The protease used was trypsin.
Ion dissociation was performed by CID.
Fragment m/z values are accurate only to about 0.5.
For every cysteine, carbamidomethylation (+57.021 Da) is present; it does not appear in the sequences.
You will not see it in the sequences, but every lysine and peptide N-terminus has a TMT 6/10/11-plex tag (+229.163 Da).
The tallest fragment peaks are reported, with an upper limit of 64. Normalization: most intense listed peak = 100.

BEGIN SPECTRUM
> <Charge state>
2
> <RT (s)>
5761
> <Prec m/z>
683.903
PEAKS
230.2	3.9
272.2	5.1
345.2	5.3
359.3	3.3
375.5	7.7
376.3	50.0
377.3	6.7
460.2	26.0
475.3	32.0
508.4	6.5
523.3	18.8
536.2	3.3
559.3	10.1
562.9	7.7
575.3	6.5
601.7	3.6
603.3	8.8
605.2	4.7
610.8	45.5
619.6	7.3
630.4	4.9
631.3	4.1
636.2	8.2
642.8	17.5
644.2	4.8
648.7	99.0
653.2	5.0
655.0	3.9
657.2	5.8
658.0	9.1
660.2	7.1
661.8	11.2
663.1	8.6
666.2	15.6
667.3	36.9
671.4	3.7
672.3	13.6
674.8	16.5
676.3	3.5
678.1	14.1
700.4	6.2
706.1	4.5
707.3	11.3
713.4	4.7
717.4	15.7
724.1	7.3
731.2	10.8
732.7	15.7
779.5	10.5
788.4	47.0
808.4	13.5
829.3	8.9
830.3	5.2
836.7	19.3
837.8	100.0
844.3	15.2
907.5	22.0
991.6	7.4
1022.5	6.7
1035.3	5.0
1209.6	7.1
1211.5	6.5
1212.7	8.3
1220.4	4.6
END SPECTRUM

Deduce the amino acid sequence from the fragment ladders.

The neutral mass of the precursor (m/z 683.903, 2+) is 1365.791 Da.

y ladder, read from the C-terminal end, beginning with water plus a proton (19.018):
y1 376.3: +357.3 = K(+229.16)
y2 523.3: +147.0 = F
y3 636.2: +112.9 = L/I
y4 707.3: +71.1 = A
y5 808.4: +101.1 = T
y6 907.5: +99.1 = V
y7 1022.5: +115.0 = D
The gap from the last y ion to the whole peptide (MH+) is 344.3, which corresponds to D with the terminal +229.16

b-ion ladder, read starting at the N-terminus, from a single proton (1.007):
b1 345.2: +344.2 = D with the terminal +229.16
b2 460.2: +115.0 = D
b3 559.3: +99.1 = V
b4 660.2: +100.9 = T
b5 731.2: +71.0 = A
b6 844.3: +113.1 = L/I
b7 991.6: +147.3 = F
Gap between the last b ion and the whole peptide (MH+, less water): 357.2 = K(+229.16)

The matched peptide reads DDVTAIFK and has a calculated mass of 1365.791 Da. The masses do not tell L from I, so that choice is not read from the ladders.

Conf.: confident
Annotated peaks: 345.2 b(1) | 376.3 y(1) | 377.3 y(1) M+1 | 460.2 b(2) | 523.3 y(2) | 559.3 b(3) | 636.2 y(3) | 660.2 b(4) | 674.8 prec-H2O²⁺ | 707.3 y(4) | 713.4 b(5)-H2O | 731.2 b(5) | 808.4 y(5) | 844.3 b(6) | 907.5 y(6) | 991.6 b(7) | 1022.5 y(7)